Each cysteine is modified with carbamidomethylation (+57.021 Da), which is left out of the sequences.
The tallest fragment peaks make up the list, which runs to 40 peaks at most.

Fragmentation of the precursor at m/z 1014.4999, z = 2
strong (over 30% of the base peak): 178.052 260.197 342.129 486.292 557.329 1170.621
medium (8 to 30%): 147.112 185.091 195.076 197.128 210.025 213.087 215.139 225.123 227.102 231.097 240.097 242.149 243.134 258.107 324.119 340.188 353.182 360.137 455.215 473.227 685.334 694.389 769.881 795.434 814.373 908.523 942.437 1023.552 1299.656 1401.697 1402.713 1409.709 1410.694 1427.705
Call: ETELQQEFDITHAPELK
Match confidence: 0.99
Not ruled out: none found
Mods: none; Calculated mass: 2026.9848 Da; Intensity explained: 77%; Cleavages seen: 14 of 16; Protein's organism: Mus musculus; Neutral mass: 2026.985 Da
Fragment ions:
ion	m/z
y1	147.112
y2	260.197
y4	486.292
y5	557.329
y6	694.389
y7	795.434
y8	908.523
y9	1023.552
y10	1170.621
y11	1299.656
y12	1427.705
b2	231.097
b3	360.137
b4	473.227
y12-H2O	1409.709
y12-NH3	1410.694
y13-NH3²⁺	769.881
b2-H2O	213.087
b3-H2O	342.129
b4-H2O	455.215
int IT-H2O	197.128
int IT	215.139
int EL-H2O	225.123
int PE	227.102
int QE-H2O	240.097
int LQ	242.149
int EL	243.134
int QE	258.107
int PEL	340.188

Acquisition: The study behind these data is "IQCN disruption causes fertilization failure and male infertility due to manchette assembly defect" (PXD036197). Species of origin: Mus musculus. Recorded for this sample: strain: C57BL/6J; material: testis; time: 8 weeks of age; extract: calmodulin immunoprecipitation eluate. The peptides come from proteins digested with trypsin. Recorded on Q Exactive HF. The peak lists were processed by MaxQuant, which moves fragments of known charge to their 1+ m/z.